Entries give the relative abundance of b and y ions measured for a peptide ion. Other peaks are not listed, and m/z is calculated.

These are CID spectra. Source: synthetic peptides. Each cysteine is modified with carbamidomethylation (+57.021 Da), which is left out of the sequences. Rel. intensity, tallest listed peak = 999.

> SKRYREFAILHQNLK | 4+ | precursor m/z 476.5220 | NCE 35
```text
* [147.113,51] = y_1
* [179.104,1] = b_4^3+
* [216.134,12] = b_2
* [231.138,11] = b_5^3+
* [251.485,18] = y_6^3+
* [260.197,29] = y_2
* [268.153,3] = b_4^2+
* [274.152,6] = b_6^3+
* [289.180,3] = y_7^3+
* [312.859,21] = y_8^3+
* [320.182,251] = y_5^2+
* [323.175,7] = b_7^3+
* [346.204,64] = b_5^2+
* [361.882,21] = y_9^3+
* [372.235,29] = b_3
* [374.240,61] = y_3
* [376.724,65] = y_6^2+
* [384.549,10] = b_9^3+
* [410.725,66] = b_6^2+
* [422.244,53] = b_10^3+
* [433.266,53] = y_7^2+
* [467.930,306] = b_11^3+
* [468.785,219] = y_8^2+
* [484.259,135] = b_7^2+
* [502.298,237] = y_4
* [510.616,202] = b_12^3+
* [511.284,219] = y_12^3+
* [519.778,235] = b_8^2+
* [535.299,49] = b_4
* [542.319,42] = y_9^2+
* [548.630,999] = b_13^3+
* [563.318,69] = y_13^3+
* [576.320,845] = b_9^2+
* [586.325,386] = b_14^3+
* [606.840,56] = y_10^2+
* [632.862,669] = b_10^2+
* [639.357,243] = y_5
* [691.400,9] = b_5
* [701.391,412] = b_11^2+
* [752.441,57] = y_6
* [765.420,32] = b_12^2+
* [766.423,38] = y_12^2+
* [820.442,1] = b_6
* [822.442,33] = b_13^2+
* [844.473,1] = y_13^2+
* [865.525,4] = y_7
* [936.562,3] = y_8
* [967.511,1] = b_7
* [1038.548,2] = b_8
* [1151.632,2] = b_9
* [1264.716,2] = b_10
* [1401.775,1] = b_11
```

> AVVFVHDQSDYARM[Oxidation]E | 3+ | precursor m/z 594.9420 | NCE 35
```text
* [171.113,20] = b_2
* [226.102,5] = y_3^2+
* [261.621,2] = y_4^2+
* [270.181,45] = b_3
* [295.096,6] = y_2
* [327.192,2] = b_6^2+
* [343.152,35] = y_5^2+
* [384.706,2] = b_7^2+
* [400.666,18] = y_6^2+
* [417.250,17] = b_4
* [444.182,14] = y_7^2+
* [448.735,25] = b_8^2+
* [451.197,42] = y_3
* [492.251,26] = b_9^2+
* [508.211,16] = y_8^2+
* [516.318,20] = b_5
* [522.234,117] = y_4
* [549.764,84] = b_10^2+
* [631.296,42] = b_11^2+
* [634.254,33] = y_10^2+
* [653.377,8] = b_6
* [666.815,39] = b_12^2+
* [683.788,131] = y_11^2+
* [685.297,112] = y_5
* [744.865,19] = b_13^2+
* [757.322,599] = y_12^2+
* [768.404,7] = b_7
* [800.324,41] = y_6
* [806.857,999] = y_13^2+
* [818.383,78] = b_14^2+
* [856.391,22] = y_14^2+
* [887.356,27] = y_7
* [896.462,11] = b_8
* [983.495,11] = b_9
* [1015.415,5] = y_8
* [1098.521,23] = b_10
* [1130.442,2] = y_9
* [1261.585,1] = b_11
* [1267.501,1] = y_10
```

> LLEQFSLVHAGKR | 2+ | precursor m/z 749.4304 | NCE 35
```text
* [227.175,34] = b_2
* [303.214,23] = y_2
* [334.204,4] = y_6^2+
* [356.218,41] = b_3
* [360.235,152] = y_3
* [390.746,11] = y_7^2+
* [431.272,284] = y_4
* [434.262,14] = y_8^2+
* [484.277,56] = b_4
* [534.298,9] = b_9^2+
* [568.331,956] = y_5
* [571.825,250] = y_10^2+
* [598.327,7] = b_11^2+
* [631.345,75] = b_5
* [636.346,473] = y_11^2+
* [662.375,19] = b_12^2+
* [667.400,629] = y_6
* [692.888,297] = y_12^2+
* [718.377,64] = b_6
* [780.484,334] = y_7
* [831.461,55] = b_7
* [867.516,999] = y_8
* [930.529,77] = b_8
* [1014.584,635] = y_9
* [1067.588,199] = b_9
* [1138.625,164] = b_10
* [1142.643,181] = y_10
* [1195.647,33] = b_11
* [1271.686,150] = y_11
* [1323.742,208] = b_12
* [1384.770,3] = y_12
```

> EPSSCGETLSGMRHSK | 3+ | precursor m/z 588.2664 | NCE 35
```text
* [186.106,5] = y_3^2+
* [227.103,18] = b_2
* [234.145,16] = y_2
* [264.156,14] = y_4^2+
* [314.135,8] = b_3
* [358.187,44] = y_6^2+
* [371.204,25] = y_3
* [401.703,77] = y_7^2+
* [458.245,70] = y_8^2+
* [508.769,108] = y_9^2+
* [527.305,43] = y_4
* [561.197,133] = b_5
* [573.290,160] = y_10^2+
* [601.801,999] = y_11^2+
* [618.219,7] = b_6
* [658.345,13] = y_5
* [681.816,700] = y_12^2+
* [696.798,9] = b_13^2+
* [715.367,17] = y_6
* [725.332,319] = y_13^2+
* [747.261,15] = b_7
* [765.327,27] = b_14^2+
* [768.848,561] = y_14^2+
* [802.399,18] = y_7
* [808.843,17] = b_15^2+
* [817.375,40] = y_15^2+
* [848.309,18] = b_8
* [915.483,33] = y_8
* [961.393,152] = b_9
* [1016.531,3] = y_9
* [1048.425,7] = b_10
* [1362.625,1] = y_12
```